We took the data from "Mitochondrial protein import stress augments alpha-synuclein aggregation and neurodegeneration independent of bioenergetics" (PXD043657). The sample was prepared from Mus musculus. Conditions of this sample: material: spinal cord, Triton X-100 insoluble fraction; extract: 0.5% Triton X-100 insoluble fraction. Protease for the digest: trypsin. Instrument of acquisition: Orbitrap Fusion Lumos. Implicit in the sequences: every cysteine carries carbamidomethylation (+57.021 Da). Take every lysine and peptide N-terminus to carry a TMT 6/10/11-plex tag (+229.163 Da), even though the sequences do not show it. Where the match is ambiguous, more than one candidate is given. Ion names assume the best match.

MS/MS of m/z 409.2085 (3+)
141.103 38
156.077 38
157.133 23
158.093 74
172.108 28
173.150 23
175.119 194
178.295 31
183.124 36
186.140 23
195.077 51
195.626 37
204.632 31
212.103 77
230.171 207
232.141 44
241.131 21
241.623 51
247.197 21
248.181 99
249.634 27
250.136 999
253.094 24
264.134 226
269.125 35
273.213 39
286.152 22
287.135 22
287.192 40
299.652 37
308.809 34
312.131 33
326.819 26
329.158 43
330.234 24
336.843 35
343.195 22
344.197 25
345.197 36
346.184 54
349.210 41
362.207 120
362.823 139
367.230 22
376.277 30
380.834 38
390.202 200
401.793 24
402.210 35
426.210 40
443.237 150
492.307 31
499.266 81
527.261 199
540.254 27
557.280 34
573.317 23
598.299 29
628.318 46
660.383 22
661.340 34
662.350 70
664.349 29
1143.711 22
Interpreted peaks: 264.134: b2^2, 230.171: intact tag, 390.202: b1, 527.261: b2, 175.119: y1, 443.237: y4, 362.207: a1, 499.266: a2, 158.093: y1-NH3, 346.184: y3, 628.318: y6, 232.141: y2, 329.158: y3-NH3, 426.210: y4-NH3, 299.652: b3^2, 269.125: PNG internal, 557.280: y5, 598.299: b3, 540.254: y5-NH3
Ranked matches:
#1 CHAANPNGR, very strong
Mods: only the fixed ones
Chemical formula: C46[13C]4H81N18[15N]O15S
Calculated mass: 1224.5985 Da
Protein match: Fibrinogen beta chain (Fgb, Q8K0E8)
Position in protein: 427-435
Organism: Mus musculus
Residues whose order the peaks leave open: none